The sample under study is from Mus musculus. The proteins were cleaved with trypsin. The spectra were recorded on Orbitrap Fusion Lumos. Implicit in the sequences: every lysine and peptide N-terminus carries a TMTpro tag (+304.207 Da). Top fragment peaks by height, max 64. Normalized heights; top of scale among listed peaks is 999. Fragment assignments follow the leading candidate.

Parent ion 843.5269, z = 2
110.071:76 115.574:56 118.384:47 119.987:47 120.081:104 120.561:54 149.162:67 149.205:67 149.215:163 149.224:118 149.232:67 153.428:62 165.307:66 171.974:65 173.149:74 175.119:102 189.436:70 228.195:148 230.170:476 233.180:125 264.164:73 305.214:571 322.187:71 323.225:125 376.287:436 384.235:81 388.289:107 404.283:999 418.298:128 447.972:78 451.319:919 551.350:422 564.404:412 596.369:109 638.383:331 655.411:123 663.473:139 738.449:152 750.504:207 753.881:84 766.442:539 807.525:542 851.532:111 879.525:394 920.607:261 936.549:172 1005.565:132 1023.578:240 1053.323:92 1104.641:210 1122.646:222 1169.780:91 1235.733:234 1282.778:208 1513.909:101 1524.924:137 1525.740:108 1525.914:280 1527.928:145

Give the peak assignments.
120.081,immonium F
305.214,whole tag
376.287,a1
404.283,b1
451.319,y1
551.350,b2
564.404,y2
638.383,b3
663.473,y3
738.449,a4
750.504,y4
766.442,b4
807.525,y5
851.532,a5
879.525,b5
920.607,y6
936.549,b6
1005.565,b7-H2O
1023.578,b7
1104.641,b8-H2O
1122.646,b8
1235.733,b9
1282.778,y9

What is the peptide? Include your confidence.
VFSQLGSVLK
Confidence: very strong, 99%

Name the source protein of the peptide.
Protein arginine methyltransferase NDUFAF7, mitochondrial (Ndufaf7, Q9CWG8), residues 132 to 141.

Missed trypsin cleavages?
Count: 0.

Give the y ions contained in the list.
y1, y2, y3, y4, y5, y6 and y9.

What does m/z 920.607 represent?
The peak at m/z 920.607 is the ion y6, which here means the last 6 residues (LGSVLK), charge 1+.